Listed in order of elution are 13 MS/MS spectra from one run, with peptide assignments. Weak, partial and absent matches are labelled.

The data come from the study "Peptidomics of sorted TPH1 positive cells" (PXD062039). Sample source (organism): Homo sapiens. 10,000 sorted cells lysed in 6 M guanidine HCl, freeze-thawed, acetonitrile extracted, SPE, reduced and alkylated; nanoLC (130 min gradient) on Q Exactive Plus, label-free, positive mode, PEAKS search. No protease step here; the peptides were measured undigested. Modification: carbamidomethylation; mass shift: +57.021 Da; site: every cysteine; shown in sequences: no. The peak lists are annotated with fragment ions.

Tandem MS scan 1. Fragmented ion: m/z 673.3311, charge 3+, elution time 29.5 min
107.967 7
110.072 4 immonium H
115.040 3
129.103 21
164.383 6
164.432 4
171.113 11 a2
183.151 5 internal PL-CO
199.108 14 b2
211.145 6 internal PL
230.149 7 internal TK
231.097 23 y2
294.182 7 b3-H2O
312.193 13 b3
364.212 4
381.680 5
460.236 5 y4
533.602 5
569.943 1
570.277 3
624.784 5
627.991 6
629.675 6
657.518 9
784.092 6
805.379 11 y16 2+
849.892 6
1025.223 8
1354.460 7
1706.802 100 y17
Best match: TPLPPTSAHGNVAEGETKPD, very likely
Protein's organism: Homo sapiens
Order taken from the database: T1-P2, P5-E16, T17-K18, P19-D20

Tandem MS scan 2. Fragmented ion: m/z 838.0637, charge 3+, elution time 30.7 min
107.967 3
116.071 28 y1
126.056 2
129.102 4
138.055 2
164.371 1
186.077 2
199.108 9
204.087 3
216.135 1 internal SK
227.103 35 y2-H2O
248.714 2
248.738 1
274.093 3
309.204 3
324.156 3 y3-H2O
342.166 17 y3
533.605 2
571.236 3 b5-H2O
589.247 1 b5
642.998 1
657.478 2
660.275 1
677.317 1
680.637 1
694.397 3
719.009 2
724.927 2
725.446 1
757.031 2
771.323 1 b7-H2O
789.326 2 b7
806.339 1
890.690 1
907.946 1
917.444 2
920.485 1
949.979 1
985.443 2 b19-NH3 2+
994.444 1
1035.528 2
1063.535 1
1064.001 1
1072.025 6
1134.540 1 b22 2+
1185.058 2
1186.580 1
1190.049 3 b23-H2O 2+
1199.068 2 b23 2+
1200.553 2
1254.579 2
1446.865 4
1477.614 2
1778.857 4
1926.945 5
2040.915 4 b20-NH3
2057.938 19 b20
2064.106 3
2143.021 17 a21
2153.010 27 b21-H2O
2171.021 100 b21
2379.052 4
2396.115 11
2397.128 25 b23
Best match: EDSKEAEKSGEATDGARPQALPEP, very likely
Protein's organism: Homo sapiens
Order taken from the database: E1-E5, A6-E7, K8-A20

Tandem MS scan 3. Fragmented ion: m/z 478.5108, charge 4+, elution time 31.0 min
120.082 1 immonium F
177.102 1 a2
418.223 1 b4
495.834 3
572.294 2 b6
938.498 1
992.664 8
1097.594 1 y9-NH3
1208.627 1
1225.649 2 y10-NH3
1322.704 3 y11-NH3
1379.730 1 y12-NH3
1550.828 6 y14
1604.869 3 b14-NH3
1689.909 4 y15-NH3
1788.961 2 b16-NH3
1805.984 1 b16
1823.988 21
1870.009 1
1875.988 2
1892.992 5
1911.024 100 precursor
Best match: GFRGPGPQLRRGWRPSS, very likely
Protein's organism: Homo sapiens
Order taken from the database: G1-R3, P5-G6, P7-S16

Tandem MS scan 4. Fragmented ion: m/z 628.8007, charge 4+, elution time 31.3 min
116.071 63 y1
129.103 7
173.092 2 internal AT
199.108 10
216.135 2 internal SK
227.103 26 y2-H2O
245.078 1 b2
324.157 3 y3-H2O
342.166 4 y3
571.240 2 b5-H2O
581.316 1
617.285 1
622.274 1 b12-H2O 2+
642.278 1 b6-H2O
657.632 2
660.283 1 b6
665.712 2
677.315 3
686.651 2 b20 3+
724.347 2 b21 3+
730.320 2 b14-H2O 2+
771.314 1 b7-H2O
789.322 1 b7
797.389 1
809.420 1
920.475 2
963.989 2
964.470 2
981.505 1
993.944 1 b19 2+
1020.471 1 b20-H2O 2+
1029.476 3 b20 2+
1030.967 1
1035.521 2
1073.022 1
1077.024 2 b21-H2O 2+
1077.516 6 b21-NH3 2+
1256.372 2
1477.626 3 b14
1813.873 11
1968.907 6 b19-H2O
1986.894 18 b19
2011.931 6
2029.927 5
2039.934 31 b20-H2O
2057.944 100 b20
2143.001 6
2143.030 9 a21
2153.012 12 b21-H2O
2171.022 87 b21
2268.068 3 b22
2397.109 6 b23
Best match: EDSKEAEKSGEATDGARPQALPEP, very likely
Protein's organism: Homo sapiens
Order taken from the database: E1-D2, S3-A6, K8-D14, G15-Q19

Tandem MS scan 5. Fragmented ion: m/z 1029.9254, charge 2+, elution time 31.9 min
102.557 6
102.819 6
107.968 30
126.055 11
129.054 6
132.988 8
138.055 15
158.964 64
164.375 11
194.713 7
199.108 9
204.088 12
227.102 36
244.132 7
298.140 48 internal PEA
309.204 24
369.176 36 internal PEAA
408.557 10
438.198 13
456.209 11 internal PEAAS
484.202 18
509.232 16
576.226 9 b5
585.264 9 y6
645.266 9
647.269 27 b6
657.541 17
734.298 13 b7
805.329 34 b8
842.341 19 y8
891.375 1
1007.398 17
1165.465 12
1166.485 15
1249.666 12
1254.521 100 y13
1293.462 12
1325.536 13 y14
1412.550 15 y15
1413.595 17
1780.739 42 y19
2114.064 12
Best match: YDPEAASAPGSGNPCHEASAA, very likely
Protein's organism: Homo sapiens
Order taken from the database: Y1-D2, P3-A5, P9-N13, P14-C15, H16-A21

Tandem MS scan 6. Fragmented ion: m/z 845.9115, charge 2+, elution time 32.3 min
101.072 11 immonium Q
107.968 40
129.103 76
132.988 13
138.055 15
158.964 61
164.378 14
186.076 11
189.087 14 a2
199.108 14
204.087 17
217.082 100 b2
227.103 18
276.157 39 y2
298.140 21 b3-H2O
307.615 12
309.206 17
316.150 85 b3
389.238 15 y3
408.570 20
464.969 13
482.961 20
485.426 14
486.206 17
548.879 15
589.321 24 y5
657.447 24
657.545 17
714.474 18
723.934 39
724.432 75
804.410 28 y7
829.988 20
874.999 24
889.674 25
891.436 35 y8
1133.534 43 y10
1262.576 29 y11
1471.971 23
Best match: SEVLENQSSQAELKE, near certain
Protein's organism: Homo sapiens
Order taken from the database: S1-E2, N6-Q7, S9-Q10, A11-E12, K14-E15

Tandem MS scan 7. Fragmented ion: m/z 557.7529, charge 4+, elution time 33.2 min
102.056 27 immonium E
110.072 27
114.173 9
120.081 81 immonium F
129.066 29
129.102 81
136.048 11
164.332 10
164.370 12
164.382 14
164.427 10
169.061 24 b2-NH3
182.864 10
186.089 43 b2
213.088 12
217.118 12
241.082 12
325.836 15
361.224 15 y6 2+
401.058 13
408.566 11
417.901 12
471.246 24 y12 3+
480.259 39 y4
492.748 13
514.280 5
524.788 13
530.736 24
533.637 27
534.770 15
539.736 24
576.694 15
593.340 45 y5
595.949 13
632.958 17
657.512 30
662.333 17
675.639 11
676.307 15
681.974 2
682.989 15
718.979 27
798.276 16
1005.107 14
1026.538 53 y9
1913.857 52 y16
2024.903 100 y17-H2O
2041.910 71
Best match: GQEEEEDNRDSSMKLSFRA, very likely
Protein's organism: Homo sapiens
Order taken from the database: G1-Q2, E4-D7, N8-D10, S11-M13, S16-A19

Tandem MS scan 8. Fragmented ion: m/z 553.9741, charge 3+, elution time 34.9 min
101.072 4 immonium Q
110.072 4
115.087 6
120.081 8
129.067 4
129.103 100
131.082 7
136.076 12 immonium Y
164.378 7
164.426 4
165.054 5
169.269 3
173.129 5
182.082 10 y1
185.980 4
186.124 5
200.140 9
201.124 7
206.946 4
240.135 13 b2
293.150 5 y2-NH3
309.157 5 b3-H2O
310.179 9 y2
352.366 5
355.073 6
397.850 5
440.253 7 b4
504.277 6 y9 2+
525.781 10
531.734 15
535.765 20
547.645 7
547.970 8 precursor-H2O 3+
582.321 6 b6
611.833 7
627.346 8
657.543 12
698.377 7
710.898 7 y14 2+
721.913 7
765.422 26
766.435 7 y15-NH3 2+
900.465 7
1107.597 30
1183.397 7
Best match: [Gln->pyro-Glu]-QKSLAAAAGKQELAKY, very likely
Protein's organism: Homo sapiens
Order taken from the database: Q1-K2, S3-L4, A8-A14

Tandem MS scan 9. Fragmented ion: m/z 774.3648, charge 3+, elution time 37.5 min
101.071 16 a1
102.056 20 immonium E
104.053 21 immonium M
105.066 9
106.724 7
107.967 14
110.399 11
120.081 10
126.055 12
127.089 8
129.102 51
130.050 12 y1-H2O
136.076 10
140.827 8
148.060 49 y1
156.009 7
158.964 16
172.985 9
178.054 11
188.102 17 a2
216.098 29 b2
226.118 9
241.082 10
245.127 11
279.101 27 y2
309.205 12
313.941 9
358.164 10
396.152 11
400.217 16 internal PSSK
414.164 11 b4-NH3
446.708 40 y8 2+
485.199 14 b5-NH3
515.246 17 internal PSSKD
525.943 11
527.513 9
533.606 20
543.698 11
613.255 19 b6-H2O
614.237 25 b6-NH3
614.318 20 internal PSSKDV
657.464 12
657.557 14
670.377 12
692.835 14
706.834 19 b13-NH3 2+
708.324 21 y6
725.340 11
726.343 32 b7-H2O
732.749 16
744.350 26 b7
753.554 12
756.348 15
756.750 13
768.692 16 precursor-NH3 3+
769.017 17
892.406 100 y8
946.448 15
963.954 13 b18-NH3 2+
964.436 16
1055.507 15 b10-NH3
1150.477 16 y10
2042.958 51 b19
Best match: QSSQAELKEAVEEPSSKDVME, very likely
Protein's organism: Homo sapiens
Order taken from the database: Q1-S2, S3-L7, K8-V11, P14-S15, S16-V19

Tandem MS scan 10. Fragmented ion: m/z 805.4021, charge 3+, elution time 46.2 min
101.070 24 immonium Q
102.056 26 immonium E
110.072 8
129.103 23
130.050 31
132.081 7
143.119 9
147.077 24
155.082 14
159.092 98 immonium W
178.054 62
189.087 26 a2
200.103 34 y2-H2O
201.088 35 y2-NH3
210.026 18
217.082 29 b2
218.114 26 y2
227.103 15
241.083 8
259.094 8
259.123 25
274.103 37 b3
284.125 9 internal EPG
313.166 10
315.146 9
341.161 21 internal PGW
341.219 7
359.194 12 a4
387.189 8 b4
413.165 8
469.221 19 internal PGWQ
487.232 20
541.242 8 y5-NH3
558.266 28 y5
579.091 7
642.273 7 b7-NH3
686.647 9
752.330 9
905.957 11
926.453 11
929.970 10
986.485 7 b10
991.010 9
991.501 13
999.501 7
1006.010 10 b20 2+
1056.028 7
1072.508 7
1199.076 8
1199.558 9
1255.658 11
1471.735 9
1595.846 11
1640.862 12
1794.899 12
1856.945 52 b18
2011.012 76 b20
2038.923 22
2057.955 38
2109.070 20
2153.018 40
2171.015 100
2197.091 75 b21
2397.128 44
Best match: SEGLSQGLVDREKGLSAEPGWQA, very likely
Protein's organism: Homo sapiens
Order taken from the database: S1-E2, S5-D10, R11-E18, P19-G20, Q22-A23

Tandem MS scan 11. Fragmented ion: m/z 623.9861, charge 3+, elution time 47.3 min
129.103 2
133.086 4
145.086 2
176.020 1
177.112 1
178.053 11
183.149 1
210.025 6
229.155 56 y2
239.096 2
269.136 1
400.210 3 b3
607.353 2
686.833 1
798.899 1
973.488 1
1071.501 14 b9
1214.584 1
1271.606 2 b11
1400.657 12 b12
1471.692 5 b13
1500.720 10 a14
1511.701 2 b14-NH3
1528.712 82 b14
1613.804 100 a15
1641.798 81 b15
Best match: GWRPSSREDSLEAGLPL, very likely
Protein's organism: Homo sapiens
Order taken from the database: G1-R3, P4-D9, S10-L11, P16-L17

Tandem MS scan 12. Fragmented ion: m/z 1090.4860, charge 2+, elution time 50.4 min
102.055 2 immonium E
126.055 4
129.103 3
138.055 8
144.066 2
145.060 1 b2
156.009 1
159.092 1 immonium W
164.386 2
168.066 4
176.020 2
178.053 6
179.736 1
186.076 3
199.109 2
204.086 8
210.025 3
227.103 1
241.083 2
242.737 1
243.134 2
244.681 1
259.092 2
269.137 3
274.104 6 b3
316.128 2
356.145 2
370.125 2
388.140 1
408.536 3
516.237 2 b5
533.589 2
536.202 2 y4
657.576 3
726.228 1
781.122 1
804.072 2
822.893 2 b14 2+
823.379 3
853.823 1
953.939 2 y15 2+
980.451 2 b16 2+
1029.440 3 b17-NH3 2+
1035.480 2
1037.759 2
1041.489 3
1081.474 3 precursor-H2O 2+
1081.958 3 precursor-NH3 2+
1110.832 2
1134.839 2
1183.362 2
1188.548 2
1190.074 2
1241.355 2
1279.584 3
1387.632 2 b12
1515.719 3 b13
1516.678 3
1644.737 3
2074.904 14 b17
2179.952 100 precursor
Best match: SGELEQEEERLSKEWEDS, very likely
Protein's organism: Homo sapiens
Order taken from the database: S1-G2, L4-E5, Q6-S12, W15-E16

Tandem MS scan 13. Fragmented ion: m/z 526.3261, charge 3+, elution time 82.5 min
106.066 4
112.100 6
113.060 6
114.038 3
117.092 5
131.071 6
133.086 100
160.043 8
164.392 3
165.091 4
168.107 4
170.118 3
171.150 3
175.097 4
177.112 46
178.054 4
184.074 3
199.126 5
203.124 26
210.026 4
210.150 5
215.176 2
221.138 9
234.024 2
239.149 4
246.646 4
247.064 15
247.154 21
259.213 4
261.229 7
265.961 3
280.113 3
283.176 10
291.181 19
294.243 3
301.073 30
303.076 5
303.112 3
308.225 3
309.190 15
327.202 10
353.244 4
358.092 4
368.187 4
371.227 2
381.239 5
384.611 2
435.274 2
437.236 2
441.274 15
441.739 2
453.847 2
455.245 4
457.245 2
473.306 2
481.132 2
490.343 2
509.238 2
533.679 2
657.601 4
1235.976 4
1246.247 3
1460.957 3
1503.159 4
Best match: none found